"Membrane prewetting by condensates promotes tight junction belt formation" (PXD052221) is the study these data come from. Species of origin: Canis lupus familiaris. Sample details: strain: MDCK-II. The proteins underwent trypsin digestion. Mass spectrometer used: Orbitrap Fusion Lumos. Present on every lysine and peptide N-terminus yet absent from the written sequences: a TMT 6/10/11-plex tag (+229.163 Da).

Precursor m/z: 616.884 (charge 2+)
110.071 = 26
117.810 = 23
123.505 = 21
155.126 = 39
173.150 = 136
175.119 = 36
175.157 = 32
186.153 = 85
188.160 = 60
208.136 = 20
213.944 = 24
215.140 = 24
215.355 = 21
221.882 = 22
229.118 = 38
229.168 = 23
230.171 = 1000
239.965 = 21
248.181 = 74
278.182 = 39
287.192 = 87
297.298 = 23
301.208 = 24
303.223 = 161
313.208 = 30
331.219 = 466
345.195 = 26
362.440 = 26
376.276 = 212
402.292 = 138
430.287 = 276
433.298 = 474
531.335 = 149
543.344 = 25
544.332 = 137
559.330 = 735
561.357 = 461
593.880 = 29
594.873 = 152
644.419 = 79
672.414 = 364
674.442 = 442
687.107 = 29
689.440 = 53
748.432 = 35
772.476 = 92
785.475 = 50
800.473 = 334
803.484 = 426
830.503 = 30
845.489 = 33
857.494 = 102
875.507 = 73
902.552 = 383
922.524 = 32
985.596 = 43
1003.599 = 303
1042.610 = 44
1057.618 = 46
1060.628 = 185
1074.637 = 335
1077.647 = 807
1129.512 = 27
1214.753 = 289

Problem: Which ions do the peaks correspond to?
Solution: int(VE) 229.118; tag ion 230.171; a1+ 303.223; b1+ 331.219; y1+ 376.276; a2+ 402.292; b2+ 430.287; y2+ 433.298; a3+ 531.335; y3-H2O+ 543.344; y3-NH3+ 544.332; b3+ 559.330; y3+ 561.357; a4+ 644.419; b4+ 672.414; y4+ 674.442; a5+ 772.476; y5-H2O+ 785.475; b5+ 800.473; y5+ 803.484; b6+ 857.494; y6+ 902.552

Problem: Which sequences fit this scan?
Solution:
- TVELQGK - confident

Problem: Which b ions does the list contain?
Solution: b1, b2, b3, b4, b5 and b6.

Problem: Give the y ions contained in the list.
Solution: y1, y2, y3, y4, y5 and y6.

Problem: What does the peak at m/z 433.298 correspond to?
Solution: m/z 433.298, ion y2+, the last 2 residues (GK), charge 1+.